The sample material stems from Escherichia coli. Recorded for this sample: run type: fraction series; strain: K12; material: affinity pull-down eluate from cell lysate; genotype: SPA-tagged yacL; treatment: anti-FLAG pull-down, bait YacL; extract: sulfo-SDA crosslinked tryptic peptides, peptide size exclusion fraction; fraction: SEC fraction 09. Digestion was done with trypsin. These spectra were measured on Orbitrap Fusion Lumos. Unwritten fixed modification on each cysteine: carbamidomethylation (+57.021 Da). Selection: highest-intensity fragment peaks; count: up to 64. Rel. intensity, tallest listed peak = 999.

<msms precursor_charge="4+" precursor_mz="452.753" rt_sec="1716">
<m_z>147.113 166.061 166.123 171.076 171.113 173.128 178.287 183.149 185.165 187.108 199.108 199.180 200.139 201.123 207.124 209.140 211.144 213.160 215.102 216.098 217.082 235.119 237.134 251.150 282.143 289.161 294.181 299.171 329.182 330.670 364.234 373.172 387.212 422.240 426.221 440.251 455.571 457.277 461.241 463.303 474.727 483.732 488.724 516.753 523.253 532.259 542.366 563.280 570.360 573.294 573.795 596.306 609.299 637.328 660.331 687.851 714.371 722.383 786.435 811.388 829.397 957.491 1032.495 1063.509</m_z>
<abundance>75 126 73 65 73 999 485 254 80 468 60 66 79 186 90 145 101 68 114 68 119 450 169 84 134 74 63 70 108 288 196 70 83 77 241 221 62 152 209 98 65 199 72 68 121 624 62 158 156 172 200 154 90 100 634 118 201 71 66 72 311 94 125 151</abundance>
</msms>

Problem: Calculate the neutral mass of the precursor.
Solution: The calculation (m/z − 1.00728) × 4 returns 1806.983 Da.

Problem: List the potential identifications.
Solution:
1. TVLIHVLGSDIPHHNR, almost certain, 99%

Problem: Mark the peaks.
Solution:
173.128 → a2
201.123 → b2
282.143 → y4++
289.161 → y2
330.670 → y5++
364.234 → LIH internal
373.172 → LGSD internal
387.212 → y6++
426.221 → y3
461.241 → y12+++
463.303 → VLIH internal
516.753 → y9++
563.280 → y4
573.294 → y10++
573.795 → y10++ 13C
660.331 → y5
1032.495 → y9

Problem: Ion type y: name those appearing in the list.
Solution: y2, y3, y4, y5, y6, y9, y10 and y12.

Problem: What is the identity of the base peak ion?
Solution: The ion observed at m/z 173.128 is a2. It represents the first 2 residues (TV), charge 1+, minus CO.